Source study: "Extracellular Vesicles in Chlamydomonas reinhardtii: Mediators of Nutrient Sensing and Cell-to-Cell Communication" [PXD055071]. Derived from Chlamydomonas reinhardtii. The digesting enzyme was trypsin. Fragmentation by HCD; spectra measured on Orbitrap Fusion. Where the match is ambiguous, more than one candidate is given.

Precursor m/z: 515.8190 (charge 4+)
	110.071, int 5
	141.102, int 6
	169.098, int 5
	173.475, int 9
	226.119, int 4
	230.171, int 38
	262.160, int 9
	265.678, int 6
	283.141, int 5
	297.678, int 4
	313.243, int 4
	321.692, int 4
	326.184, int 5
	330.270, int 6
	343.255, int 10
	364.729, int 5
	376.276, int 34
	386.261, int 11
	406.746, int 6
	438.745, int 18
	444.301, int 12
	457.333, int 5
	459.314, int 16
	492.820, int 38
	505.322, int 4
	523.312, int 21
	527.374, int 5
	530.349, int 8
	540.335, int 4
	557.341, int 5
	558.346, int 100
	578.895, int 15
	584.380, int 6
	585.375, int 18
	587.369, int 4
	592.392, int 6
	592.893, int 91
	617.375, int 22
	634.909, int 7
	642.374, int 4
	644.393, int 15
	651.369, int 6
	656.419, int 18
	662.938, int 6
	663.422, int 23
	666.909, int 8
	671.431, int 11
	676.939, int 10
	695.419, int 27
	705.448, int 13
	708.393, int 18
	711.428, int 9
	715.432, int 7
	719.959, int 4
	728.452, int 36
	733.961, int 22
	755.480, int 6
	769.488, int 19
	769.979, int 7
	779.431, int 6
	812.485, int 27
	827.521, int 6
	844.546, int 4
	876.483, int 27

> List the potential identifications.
{"(tmt)-ITNIGVK(tmt)PAGGAM(ox)K(tmt)": "99%"}

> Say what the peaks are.
141.102 [internal-PA-CO], 169.098 [internal-PA], 226.119 [internal-PAG], 230.171 [intact tag], 262.160 [y2++], 265.678 [y3-CH4SO++], 283.141 [internal-PAGG], 297.678 [y3++], 343.255 [b1], 376.276 [y1], 406.746 [y7-CH4SO++], 438.745 [y7++], 444.301 [b2], 457.333 [internal-VK(tmt)], 459.314 [y2-CH4SO], 523.312 [y2], 530.349 [a3], 540.335 [b3-H2O], 558.346 [b3], 584.380 [b7-NH3++], 585.375 [y8-CH4SO++], 587.369 [y4-CH4SO], 592.893 [b7++], 617.375 [y8++], 634.909 [y9-CH4SO++], 644.393 [y5-CH4SO], 651.369 [y4], 663.422 [y10-CH4SO++], 666.909 [y9++], 671.431 [b4], 676.939 [b9++], 695.419 [y10++], 705.448 [b10++], 708.393 [y5], 711.428 [b5-NH3], 715.432 [y6-CH4SO], 728.452 [b5], 733.961 [b11++], 779.431 [y6], 812.485 [y7-CH4SO], 827.521 [b6], 876.483 [y7]

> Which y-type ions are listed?
y1, y2, y3, y4, y5, y6, y7, y8, y9 and y10.